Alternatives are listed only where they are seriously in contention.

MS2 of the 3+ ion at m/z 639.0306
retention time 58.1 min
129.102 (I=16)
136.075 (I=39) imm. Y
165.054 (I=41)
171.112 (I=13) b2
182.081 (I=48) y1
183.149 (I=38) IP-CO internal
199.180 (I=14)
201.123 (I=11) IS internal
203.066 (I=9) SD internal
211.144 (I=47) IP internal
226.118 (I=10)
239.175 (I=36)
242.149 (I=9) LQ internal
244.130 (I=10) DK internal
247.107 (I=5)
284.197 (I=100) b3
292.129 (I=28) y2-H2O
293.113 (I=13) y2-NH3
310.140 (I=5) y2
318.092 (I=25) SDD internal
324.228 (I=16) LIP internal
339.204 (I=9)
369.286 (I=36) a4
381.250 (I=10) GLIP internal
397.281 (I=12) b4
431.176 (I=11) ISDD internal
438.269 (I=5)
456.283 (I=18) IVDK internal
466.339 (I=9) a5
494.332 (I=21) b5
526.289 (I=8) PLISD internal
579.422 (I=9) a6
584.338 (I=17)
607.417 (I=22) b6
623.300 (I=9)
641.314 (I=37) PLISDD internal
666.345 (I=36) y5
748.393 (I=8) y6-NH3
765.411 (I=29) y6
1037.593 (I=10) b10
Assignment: LGLIPLISDDIVDKLQY (0.99)
Modified residues: none | Calculated mass: 1914.0714 Da | Matched intensity: 81% | Bond coverage: 10 of 16 | From protein: DNA-directed RNA polymerase II subunit RPB3 (POLR2C, P19387) | Protein positions: 68-84 | Protein's organism: Homo sapiens

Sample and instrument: Taxon: Homo sapiens. The peptide ions were fragmented by HCD.